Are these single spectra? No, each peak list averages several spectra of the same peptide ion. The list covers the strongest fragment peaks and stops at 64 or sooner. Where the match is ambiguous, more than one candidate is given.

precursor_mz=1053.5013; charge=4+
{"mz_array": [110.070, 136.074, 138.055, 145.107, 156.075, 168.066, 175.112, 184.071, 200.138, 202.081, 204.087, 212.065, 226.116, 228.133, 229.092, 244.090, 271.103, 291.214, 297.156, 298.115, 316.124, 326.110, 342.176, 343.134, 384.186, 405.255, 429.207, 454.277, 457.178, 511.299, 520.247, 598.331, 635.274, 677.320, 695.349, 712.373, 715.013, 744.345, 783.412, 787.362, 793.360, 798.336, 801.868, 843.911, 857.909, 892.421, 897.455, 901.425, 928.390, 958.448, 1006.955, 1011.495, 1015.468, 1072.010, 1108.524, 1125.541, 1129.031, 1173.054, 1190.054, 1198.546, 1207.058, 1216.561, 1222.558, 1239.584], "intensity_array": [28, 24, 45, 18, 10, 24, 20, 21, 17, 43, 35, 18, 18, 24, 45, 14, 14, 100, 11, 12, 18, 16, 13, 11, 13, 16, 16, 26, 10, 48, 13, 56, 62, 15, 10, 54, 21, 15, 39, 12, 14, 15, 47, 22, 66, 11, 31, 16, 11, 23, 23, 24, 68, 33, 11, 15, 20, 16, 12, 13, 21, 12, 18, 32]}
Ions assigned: 291.21 y1+; 454.28 y2+; 511.30 y3+; 598.33 y4+; 712.37 y5+; 783.41 y6+; 897.46 y7+; 1011.50 y8+; 1125.54 y9+; 1239.58 y10+; 520.25 b4+; 635.27 b5+; 798.34 b6+; 744.35 b11++; 857.91 b13++; 901.43 b14++; 958.45 b15++; 1015.47 b16++; 1072.01 b17++; 1129.03 b18++; 695.35 y5-NH3+; 1222.56 y10-NH3+; 892.42 b14-H2O++; 1006.96 b16-NH3++; 1207.06 b20-H2O++; 184.07 internal SN-H2O; 200.14 internal NI-CO; 202.08 internal SN; 228.13 internal NI; 229.09 internal NN; 298.12 internal SNN-H2O; 316.12 internal SNN; 342.18 internal NNI; 343.13 internal NNN; 429.21 internal NNIS; 457.18 internal NNNN; 136.07 immonium Y; 145.11 whole tag
Best candidate: [iTRAQ4plex]-SSSNDYESSK[iTRAQ4plex]NNISNNINSSINSNINNNNANSGYK[iTRAQ4plex]
P(correct): 99%
Modified residues: an iTRAQ 4-plex tag on the N-terminus, an iTRAQ 4-plex tag on K10 and an iTRAQ 4-plex tag on K35; Calculated mass: 4209.9760 Da; Cleavages seen: 20 of 34; Residues whose order the peaks leave open: S1-N4, E7-N11, N12-I13, S19-I25

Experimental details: The sample material stems from Plasmodium falciparum. The method of fragmentation was HCD.